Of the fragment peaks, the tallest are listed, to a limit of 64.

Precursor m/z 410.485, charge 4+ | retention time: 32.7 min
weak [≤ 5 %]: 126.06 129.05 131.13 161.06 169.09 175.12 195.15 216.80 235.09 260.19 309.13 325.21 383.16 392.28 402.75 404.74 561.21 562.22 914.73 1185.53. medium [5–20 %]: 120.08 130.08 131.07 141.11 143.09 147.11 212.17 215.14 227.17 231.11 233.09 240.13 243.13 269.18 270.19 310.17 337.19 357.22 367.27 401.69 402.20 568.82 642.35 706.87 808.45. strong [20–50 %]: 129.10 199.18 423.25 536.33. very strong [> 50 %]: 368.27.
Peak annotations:
  120.08 immonium F
  129.10 y1-H2O
  130.08 y1-NH3
  147.11 y1
  199.18 a2
  227.17 b2
  260.19 y2
  404.74 y7++
  568.82 y10++
  642.35 y11++
  706.87 y12++
  808.45 y7
Ranking:
- IIEFAEKPKGEHLK | 90%
PTMs: none | Bonds covered: 6 of 13 | Observed mass: 1637.911 Da

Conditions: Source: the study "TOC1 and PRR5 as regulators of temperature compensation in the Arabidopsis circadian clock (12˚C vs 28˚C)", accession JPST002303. The sample comes from Arabidopsis thaliana. Enzyme: trypsin. Recorded with HCD fragmentation (instrument: Orbitrap Exploris 480).